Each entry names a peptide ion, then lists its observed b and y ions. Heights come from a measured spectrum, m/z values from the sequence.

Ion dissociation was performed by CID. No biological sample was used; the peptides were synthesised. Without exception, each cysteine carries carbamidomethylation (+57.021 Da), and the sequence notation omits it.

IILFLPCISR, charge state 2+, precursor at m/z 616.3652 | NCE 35
175.1190 1% [y1];
227.1754 18% [b2];
262.1510 2% [y2];
316.6629 1% [y5++];
340.2595 12% [b3];
373.2049 2% [y6++];
375.2350 2% [y3];
446.7391 1% [y7++];
487.3279 30% [b4];
503.2811 23% [y8++];
535.2657 1% [y4];
559.8232 2% [y9++];
600.4119 54% [b5];
632.3185 100% [y5];
697.4647 1% [b6];
745.4025 34% [y6];
857.4954 1% [b7];
892.4709 36% [y7];
970.5794 3% [b8];
1005.5550 46% [y8];
1057.6115 1% [b9];
1118.6390 1% [y9]

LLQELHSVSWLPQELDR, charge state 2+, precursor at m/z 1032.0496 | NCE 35
290.1459 1% [y2];
355.2340 2% [b3];
403.2299 4% [y3];
460.7636 1% [b8++];
484.2766 4% [b4];
504.2797 6% [b9++];
528.7773 7% [y8++];
532.2725 4% [y4];
572.2933 2% [y9++];
597.3193 9% [b10++];
597.3607 9% [b5];
621.8275 3% [y10++];
660.3311 5% [y5];
665.3435 3% [y11++];
702.3877 4% [b12++];
733.8730 7% [y12++];
734.4196 17% [b6];
757.3839 100% [y6];
766.4170 5% [b13++];
790.4150 8% [y13++];
821.4516 15% [b7];
830.9383 8% [b14++];
854.9363 10% [y14++];
870.4680 34% [y7];
887.4803 4% [b15++];
918.9656 8% [y15++];
920.5200 25% [b8];
975.5076 13% [y16++];
1007.5520 22% [b9];
1056.5472 17% [y8];
1143.5793 50% [y9];
1193.6313 9% [b10];
1242.6477 19% [y10];
1306.7155 55% [b11];
1329.6797 40% [y11];
1403.7682 3% [b12];
1466.7386 32% [y12];
1531.8268 3% [b13];
1579.8228 7% [y13];
1660.8694 3% [b14];
1708.8654 5% [y14];
1773.9534 4% [b15];
1888.9803 13% [b16]

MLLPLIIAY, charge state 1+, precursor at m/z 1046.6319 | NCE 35
358.2159 2% [b3];
366.2024 1% [y3];
455.2686 5% [b4];
479.2864 1% [y4];
568.3527 21% [b5];
592.3705 1% [y5];
681.4368 74% [b6];
689.4232 36% [y6];
794.5209 65% [b7];
802.5073 10% [y7];
865.5580 100% [b8];
915.5914 7% [y8]

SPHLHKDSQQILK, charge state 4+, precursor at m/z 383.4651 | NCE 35
147.1128 10% [y1];
185.0921 42% [b2];
187.1441 2% [y3++];
191.4362 2% [b5+++];
218.1212 1% [b4++];
234.1345 1% [b6+++];
251.1734 4% [y4++];
260.1969 28% [y2];
286.6506 4% [b5++];
301.4875 2% [b8+++];
315.2027 2% [y5++];
320.5222 4% [y8+++];
322.1510 5% [b3];
344.1737 15% [b9+++];
350.6981 2% [b6++];
358.7187 9% [y6++];
366.2085 23% [y9+++];
373.2809 45% [y3];
403.9032 20% [y10+++];
408.2116 4% [b7++];
416.2322 2% [y7++];
424.5546 15% [b11+++];
435.2350 2% [b4];
449.5895 100% [y11+++];
451.7276 4% [b8++];
462.2492 8% [b12+++];
480.2797 8% [y8++];
481.9404 75% [y12+++];
501.3395 23% [y4];
515.7569 23% [b9++];
548.8091 1% [y9++];
579.7861 16% [b10++];
605.3511 1% [y10++];
629.3981 1% [y5];
636.3282 4% [b11++];
673.8806 1% [y11++];
700.3889 1% [b6];
716.4301 1% [y6];
815.4158 1% [b7];
831.4570 1% [y7]

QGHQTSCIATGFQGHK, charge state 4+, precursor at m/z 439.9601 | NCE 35
147.1128 5% [y1];
157.0888 3% [y4+++];
162.0768 1% [b3++];
171.1002 4% [y3++];
186.0873 3% [b2];
225.1187 1% [y6+++];
226.1060 6% [b4++];
235.1295 3% [y4++];
276.6299 6% [b5++];
282.4803 3% [y8+++];
284.1717 2% [y2];
308.6637 4% [y5++];
320.1459 14% [b6++];
320.1750 14% [y9+++];
323.1462 5% [b3];
337.1745 21% [y6++];
341.1932 12% [y3];
373.5186 18% [y10+++];
387.6983 34% [y7++];
400.1612 14% [b7++];
402.5292 18% [y11+++];
423.2169 100% [y8++];
436.2118 1% [y12+++];
451.2048 5% [b4];
456.7032 6% [b8++];
469.2518 12% [y4];
478.8980 11% [y13+++];
479.7589 43% [y9++];
492.2218 9% [b9++];
524.5843 12% [y14+++];
537.5758 14% [b15+++];
542.7457 6% [b10++];
543.5914 21% [y15+++];
552.2525 6% [b5];
559.7742 96% [y10++];
571.2564 8% [b11++];
603.2902 39% [y11++];
616.3202 8% [y5];
639.2845 2% [b6];
644.7906 3% [b12++];
653.8141 8% [y12++];
673.3416 13% [y6];
717.8433 2% [y13++];
737.3306 1% [b14++];
774.3893 16% [y7];
799.3152 2% [b7];
845.4265 5% [y8];
912.3992 1% [b8];
958.5105 1% [y9]